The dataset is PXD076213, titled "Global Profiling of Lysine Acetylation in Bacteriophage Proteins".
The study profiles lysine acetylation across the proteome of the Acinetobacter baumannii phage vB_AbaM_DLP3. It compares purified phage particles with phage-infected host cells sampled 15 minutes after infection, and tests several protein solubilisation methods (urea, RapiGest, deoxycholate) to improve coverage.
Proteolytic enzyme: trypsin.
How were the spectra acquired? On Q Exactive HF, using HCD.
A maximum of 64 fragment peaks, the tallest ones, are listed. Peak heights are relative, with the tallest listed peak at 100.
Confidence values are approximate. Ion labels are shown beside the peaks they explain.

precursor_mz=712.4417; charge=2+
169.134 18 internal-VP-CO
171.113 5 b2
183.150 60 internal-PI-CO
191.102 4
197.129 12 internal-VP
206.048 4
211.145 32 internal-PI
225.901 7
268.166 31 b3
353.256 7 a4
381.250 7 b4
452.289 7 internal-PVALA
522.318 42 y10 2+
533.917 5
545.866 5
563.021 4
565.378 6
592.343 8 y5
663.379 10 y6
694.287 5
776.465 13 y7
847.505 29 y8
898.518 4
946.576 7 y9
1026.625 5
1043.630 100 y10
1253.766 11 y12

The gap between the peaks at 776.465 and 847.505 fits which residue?
The gap is 71.040, which matches alanine (A), residue mass 71.037.

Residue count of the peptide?
Number of residues: 14.

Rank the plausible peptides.
AVPIPVALALFNAK (very high)